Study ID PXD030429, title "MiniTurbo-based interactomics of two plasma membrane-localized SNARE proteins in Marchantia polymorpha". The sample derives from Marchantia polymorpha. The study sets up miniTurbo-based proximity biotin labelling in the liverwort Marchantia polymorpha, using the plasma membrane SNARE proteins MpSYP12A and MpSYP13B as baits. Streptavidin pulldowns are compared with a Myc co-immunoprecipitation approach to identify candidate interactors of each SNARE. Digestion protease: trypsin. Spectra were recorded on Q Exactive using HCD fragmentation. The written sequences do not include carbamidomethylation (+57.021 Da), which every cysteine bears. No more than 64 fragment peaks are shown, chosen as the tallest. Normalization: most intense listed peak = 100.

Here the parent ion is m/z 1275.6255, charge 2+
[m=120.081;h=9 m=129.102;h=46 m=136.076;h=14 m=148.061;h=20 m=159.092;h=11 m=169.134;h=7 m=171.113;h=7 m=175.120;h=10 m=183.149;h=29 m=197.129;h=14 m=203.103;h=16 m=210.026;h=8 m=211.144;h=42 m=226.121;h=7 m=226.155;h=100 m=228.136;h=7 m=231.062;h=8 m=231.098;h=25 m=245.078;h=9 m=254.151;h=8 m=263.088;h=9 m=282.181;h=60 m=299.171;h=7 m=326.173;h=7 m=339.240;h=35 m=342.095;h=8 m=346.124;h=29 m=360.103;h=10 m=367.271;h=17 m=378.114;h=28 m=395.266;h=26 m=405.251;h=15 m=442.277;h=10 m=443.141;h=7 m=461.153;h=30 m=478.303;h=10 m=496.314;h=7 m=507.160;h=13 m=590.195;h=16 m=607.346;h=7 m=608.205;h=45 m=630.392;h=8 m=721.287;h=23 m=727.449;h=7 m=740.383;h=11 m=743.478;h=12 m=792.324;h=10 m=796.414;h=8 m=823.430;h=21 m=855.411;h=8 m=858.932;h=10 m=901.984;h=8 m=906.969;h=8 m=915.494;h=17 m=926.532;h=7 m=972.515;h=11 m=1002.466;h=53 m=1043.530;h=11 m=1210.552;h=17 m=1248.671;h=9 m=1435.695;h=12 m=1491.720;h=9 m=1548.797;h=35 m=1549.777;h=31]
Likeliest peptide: LPKPPPIWGFDNGEPLAITEDDE
Probability: 99%
Modified residues: none; Elemental formula: C117H172N26O38; Precursor error: +1.5 ppm; Intensity explained: 71%; Bond coverage: 14 of 22; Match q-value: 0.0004; Protein's organism: Marchantia polymorpha; Order not fixed by the main ion series: L1-P2, W8-D11, N12-E14
Peak annotations:
120.081	immonium F
148.061	y1
159.092	immonium W
183.149	a2
203.103	TE-CO internal
211.144	b2
226.155	PK internal
231.062	DD internal
231.098	TE internal
245.078	y2-H2O
263.088	y2
282.181	PLA internal
339.240	b3
346.124	TED internal
360.103	y3-H2O
378.114	y3
395.266	PLAI internal
405.251	PPPI internal
461.153	TEDD internal
496.314	PLAIT internal
507.160	y4
590.195	y5-H2O
608.205	y5
630.392	b6
721.287	y6
743.478	b7
792.324	y7
823.430	b15++
906.969	b17-NH3++
915.494	b17++
1002.466	y9
1210.552	y22-NH3++
1248.671	b11
1548.797	b14